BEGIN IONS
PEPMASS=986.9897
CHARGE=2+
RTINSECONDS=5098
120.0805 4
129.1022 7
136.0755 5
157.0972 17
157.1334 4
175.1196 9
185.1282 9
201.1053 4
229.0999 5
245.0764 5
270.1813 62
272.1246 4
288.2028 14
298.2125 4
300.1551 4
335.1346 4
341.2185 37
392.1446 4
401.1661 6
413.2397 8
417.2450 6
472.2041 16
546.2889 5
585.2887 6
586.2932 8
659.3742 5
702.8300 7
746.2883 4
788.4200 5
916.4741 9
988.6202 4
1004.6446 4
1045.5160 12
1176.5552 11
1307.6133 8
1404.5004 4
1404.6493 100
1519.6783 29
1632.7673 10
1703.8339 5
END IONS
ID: [Carbamyl]-LLALDPMMEQEIEEIR [confident, 99%]
Mass error: +0.2 ppm
Explained intensity: 82%
Backbone bonds with an ion: 14 of 15
Protein: Serine/threonine-protein kinase 4 (STK4, Q13043)
Organism: Homo sapiens
Interpreted peaks:
* 129.1022 = a1+
* 157.0972 = b1+
* 157.1334 = internal-LA-CO
* 175.1196 = y1+
* 185.1282 = internal-LA
* 201.1053 = internal-PM-CO
* 229.0999 = internal-PM
* 270.1813 = b2+
* 288.2028 = y2+
* 298.2125 = internal-LAL
* 300.1551 = internal-ALD
* 341.2185 = b3+
* 413.2397 = internal-LALD
* 417.2450 = y3+
* 546.2889 = y4+
* 659.3742 = y5+
* 702.8300 = y11++
* 746.2883 = internal-PMMEQE
* 788.4200 = y6+
* 916.4741 = y7+
* 1045.5160 = y8+
* 1176.5552 = y9+
* 1404.6493 = y11+
* 1519.6783 = y12+
* 1632.7673 = y13+

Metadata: Species sampled: Homo sapiens. The sample: clinical group: histologically normal; time: adult; material: monocytes; extract: basic reversed-phase peptide fractionation; method: basic reversed-phase fractionation, LTQ Orbitrap Elite; fraction: 12. Proteins were proteolysed with trypsin. For these spectra the fragmentation method was HCD.